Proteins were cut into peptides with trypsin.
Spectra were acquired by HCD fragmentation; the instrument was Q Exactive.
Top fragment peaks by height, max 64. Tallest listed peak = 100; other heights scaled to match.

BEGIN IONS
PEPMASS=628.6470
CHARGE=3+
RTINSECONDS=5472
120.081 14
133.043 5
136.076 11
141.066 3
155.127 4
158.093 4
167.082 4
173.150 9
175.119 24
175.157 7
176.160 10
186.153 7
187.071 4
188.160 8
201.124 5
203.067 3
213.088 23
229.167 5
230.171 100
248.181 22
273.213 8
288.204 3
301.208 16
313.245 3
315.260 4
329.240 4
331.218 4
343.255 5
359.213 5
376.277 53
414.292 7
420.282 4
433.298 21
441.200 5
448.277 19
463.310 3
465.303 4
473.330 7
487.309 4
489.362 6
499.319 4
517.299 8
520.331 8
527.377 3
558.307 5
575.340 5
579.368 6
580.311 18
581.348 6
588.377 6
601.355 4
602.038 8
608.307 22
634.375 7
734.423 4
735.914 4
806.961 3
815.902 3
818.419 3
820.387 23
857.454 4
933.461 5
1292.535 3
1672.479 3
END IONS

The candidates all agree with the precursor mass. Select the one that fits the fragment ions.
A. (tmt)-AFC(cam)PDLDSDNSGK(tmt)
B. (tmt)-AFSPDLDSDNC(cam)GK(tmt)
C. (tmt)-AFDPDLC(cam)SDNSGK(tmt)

Candidate A. How many b and y ions match? 8 for A, 4 for B and 6 for C.

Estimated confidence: 0.99
Ion assignments: whole tag (230.171), y(1) (376.277), b(5) (820.387), b(3) (608.307), y(2) (433.298), b(2) (448.277), a(3) (580.311), b(1) (301.208), imm(F) (120.081), y(3) (520.331), a(1) (273.213), y(4) (634.375), internal PDLD (441.200), imm(C(cam)) (133.043), a(2) (420.282), y(6)-18 (818.419)